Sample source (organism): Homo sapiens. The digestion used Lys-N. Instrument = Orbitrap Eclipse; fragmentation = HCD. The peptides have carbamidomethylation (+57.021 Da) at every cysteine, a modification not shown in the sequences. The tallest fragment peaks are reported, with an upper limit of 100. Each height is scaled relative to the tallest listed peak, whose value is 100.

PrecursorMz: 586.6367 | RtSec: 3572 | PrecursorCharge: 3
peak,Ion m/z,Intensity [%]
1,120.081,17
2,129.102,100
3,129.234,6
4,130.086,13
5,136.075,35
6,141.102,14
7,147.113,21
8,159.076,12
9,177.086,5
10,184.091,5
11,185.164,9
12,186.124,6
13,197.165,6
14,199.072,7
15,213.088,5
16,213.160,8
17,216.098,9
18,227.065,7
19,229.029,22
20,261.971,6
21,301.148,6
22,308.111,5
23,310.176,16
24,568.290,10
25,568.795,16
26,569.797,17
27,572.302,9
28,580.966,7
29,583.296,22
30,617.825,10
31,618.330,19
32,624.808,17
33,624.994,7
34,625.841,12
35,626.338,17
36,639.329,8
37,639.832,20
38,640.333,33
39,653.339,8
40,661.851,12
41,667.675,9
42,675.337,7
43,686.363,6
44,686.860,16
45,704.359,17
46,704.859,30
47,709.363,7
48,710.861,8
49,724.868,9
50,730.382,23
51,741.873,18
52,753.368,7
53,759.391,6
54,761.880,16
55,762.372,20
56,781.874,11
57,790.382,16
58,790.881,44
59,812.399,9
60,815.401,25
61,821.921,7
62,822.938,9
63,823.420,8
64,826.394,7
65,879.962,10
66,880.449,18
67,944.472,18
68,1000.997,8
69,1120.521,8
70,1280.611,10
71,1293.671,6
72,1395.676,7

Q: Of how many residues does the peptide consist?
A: 14 residues.

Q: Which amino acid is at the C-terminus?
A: That is lysine (K).

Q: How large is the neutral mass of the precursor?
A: 1756.888 Da, which is the difference m/z − 1.00728 multiplied by 3.

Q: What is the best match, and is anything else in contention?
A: KFCPLRSFPDTVYK
Conf.: 99%

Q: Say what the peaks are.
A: 120.081: imm(F), 129.102: y1-H2O, 130.086: y1-NH3, 136.075: imm(Y), 147.113: y1, 310.176: y2, 580.966: prec-NH3^3, 624.808: b10^2, 653.339: y11-NH3^2, 661.851: y11^2, 675.337: b11^2, 704.359: y6-H2O, 724.868: b12^2, 741.873: y12^2, 815.401: y13^2

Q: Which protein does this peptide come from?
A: Dihydropyrimidinase-related protein 5 (DPYSL5, Q9BPU6), residues 460 to 473.

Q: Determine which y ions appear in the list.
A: y1, y2, y11, y12 and y13.

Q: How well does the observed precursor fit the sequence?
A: From the calculated m/z, 586.6396, an error of -5.0 ppm follows.

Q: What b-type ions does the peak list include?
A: b10, b11 and b12.